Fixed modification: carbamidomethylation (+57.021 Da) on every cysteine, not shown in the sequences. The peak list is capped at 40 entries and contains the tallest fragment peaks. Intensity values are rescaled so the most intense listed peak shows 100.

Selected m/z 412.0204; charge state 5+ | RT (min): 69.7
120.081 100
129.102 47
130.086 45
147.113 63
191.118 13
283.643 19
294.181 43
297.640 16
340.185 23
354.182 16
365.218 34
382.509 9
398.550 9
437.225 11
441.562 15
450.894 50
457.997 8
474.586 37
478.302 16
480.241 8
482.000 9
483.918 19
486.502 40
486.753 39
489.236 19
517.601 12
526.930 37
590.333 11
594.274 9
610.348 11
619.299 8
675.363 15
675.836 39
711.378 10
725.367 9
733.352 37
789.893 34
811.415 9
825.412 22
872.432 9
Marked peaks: 120.081 is imm. F; 129.102 is y1-H2O; 130.086 is y1-NH3; 147.113 is y1; 294.181 is y2; 354.182 is b6^2+; 365.218 is y3; 450.894 is b11^3+; 478.302 is y4; 483.918 is b12^3+; 526.930 is b13^3+; 675.363 is y11^2+; 675.836 is b11^2+; 725.367 is b12^2+; 789.893 is b13^2+
ID: IDNRAHMELRNVELAFK
Reliability: 90%
Precursor error: -1.3 ppm | Explained intensity: 58% | Cleavages seen: 7 of 16 | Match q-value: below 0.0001 | Source protein: Uncharacterized protein LOC113494451 isoform X1 (LOC113494451, A0A7E5VJY2) | Residues: 35-51 | Protein's organism: Trichoplusia ni | Measured neutral mass: 2055.066 Da | Order taken from the database: I1-H6, M7-N11

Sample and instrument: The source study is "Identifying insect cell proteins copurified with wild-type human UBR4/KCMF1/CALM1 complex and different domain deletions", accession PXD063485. Derived from Trichoplusia ni. Proteins were cut into peptides with trypsin. Fragmentation was carried out by HCD, with Orbitrap Exploris 480 as the instrument.